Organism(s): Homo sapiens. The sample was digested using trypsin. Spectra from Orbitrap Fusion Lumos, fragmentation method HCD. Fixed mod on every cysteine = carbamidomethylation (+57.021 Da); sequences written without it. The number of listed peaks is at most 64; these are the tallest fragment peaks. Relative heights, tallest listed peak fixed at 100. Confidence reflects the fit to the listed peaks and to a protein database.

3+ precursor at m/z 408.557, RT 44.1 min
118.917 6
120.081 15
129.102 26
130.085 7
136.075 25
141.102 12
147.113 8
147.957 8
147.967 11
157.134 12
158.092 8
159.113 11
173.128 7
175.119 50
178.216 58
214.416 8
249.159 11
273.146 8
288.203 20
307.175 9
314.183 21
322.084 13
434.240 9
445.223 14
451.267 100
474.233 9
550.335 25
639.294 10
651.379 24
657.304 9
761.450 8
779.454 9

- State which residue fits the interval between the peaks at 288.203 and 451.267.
  Between the peaks lies a gap of 163.064, matching tyrosine (Y), for which the residue mass is 163.063.

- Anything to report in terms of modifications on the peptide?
  Yep: a diglycine remnant of ubiquitin on K1.

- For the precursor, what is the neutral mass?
  M = (m/z − 1.00728) × 3 = 1222.649 Da.

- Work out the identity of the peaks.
  imm(Y) = 136.075 | y1-NH3 = 158.092 | y1 = 175.119 | y2 = 288.203 | b2 = 314.183 | y3-NH3 = 434.240 | b3 = 445.223 | y3 = 451.267 | y4 = 550.335 | y5 = 651.379 | b5-NH3 = 657.304

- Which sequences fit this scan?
  K(+114.04)AMQTVYLR
Reliability: confident

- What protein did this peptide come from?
  Origin recognition complex subunit 5 (ORC5, O43913), residues 263 to 271.

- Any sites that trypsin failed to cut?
  Missed sites: 0.

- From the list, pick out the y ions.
  y1, y2, y3, y4 and y5.

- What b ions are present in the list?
  b2 and b3.